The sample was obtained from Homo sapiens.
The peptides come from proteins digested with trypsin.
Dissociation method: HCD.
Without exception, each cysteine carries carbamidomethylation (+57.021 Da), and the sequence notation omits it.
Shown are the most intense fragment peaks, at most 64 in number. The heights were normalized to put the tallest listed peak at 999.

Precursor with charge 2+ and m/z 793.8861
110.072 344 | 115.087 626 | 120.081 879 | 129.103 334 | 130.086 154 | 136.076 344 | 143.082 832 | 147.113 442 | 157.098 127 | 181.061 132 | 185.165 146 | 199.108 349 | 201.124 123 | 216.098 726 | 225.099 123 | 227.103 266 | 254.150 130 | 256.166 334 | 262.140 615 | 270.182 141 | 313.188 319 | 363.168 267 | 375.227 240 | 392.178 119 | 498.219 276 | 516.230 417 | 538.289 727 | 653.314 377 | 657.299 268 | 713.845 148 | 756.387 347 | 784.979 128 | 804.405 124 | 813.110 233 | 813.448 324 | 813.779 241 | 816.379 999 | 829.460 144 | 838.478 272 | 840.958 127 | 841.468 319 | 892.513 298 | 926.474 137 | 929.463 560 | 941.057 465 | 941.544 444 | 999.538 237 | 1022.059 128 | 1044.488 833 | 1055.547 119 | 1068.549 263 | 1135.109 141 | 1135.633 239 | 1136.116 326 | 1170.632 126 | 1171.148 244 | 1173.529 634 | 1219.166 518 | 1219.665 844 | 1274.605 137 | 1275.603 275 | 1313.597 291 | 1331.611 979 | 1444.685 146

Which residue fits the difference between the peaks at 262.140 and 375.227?
Difference 113.087, in line with leucine or isoleucine (L/I) (residue mass 113.084).

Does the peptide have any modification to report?
Yes, it carries carbamylation on the N-terminus.

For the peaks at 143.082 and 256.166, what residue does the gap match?
The gap is 113.084, which matches leucine or isoleucine (L/I), residue mass 113.084.

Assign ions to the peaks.
115.09 [a1+] | 129.10 [y1-H2O+] | 130.09 [y1-NH3+] | 136.08 [Y immonium] | 143.08 [b1+] | 147.11 [y1+] | 256.17 [b2+] | 262.14 [y2+] | 313.19 [b3+] | 375.23 [y3+] | 538.29 [y4+] | 653.31 [y5+] | 657.30 [y11-H2O++] | 713.85 [y12-H2O++] | 816.38 [y6+] | 929.46 [y7+] | 1044.49 [y8+] | 1173.53 [y9+] | 1313.60 [y11-H2O+] | 1331.61 [y11+] | 1444.69 [y12+]

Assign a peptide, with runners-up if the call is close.
(carb)-VLGTEDLYDYIDK
How sure: very high, 99%

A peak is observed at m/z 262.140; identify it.
The peak at m/z 262.140 comes from y2+, that is, the last 2 residues (DK), charge 1+.

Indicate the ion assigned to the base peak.
The ion observed at m/z 816.379 is y6+. It represents the last 6 residues (YDYIDK), charge 1+.

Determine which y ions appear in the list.
y1, y2, y3, y4, y5, y6, y7, y8, y9, y11 and y12.

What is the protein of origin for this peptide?
Casein kinase II subunit alpha (CSNK2A1, P68400), residues 248 to 260.